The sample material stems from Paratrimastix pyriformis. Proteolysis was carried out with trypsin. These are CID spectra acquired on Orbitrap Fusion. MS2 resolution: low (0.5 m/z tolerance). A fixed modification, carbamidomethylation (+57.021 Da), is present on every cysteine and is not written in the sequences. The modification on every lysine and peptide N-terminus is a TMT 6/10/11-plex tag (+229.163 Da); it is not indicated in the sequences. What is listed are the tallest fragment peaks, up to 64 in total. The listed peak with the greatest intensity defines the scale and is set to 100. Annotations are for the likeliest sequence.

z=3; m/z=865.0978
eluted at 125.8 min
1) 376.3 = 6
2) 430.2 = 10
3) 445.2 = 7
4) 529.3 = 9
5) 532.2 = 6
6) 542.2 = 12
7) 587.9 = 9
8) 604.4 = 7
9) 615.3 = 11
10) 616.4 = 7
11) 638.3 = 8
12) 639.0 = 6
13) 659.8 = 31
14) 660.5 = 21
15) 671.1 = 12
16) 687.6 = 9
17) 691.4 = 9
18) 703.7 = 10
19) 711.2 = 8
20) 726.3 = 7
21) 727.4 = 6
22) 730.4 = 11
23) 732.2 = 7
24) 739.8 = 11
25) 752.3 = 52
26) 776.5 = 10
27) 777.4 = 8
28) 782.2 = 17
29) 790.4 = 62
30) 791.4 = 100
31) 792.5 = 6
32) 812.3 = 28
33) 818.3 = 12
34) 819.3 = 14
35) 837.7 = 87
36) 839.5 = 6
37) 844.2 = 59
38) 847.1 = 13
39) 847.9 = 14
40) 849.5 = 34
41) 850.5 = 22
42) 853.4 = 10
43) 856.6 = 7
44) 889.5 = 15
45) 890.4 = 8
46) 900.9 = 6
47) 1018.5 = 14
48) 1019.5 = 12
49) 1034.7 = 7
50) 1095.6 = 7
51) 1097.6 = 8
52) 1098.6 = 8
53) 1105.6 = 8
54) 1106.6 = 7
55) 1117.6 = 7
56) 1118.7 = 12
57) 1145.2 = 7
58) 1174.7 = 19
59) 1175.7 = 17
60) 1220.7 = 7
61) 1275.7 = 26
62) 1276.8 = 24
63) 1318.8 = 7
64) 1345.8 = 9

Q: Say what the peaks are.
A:
m/z 542.2: y4
m/z 671.1: y5 +E
m/z 818.3: y6 +F
m/z 889.5: y7 +A
m/z 445.2: y7++
m/z 1018.5: y8 +E
m/z 1117.6: y9 +V
m/z 1174.7: y10 +G
m/z 587.9: y10++
m/z 1275.7: y11 +T
m/z 638.3: y11++
m/z 1118.7: y20++
m/z 691.4: b4
m/z 790.4: b5 +V
m/z 1034.7: b7 +PF
m/z 1105.6: b8 +A
m/z 1318.8: b10 +NV
m/z 659.8: b10++
m/z 844.2: b14-H2O++
m/z 890.4: y7 iso1
m/z 1019.5: y8 iso1
m/z 1106.6: b8 iso1
m/z 1175.7: y10 iso1
m/z 1276.8: y11 iso1

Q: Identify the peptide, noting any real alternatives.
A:
- QM[+15.9949]GEVPFANVTGVEAFEHVMR, probability 0.99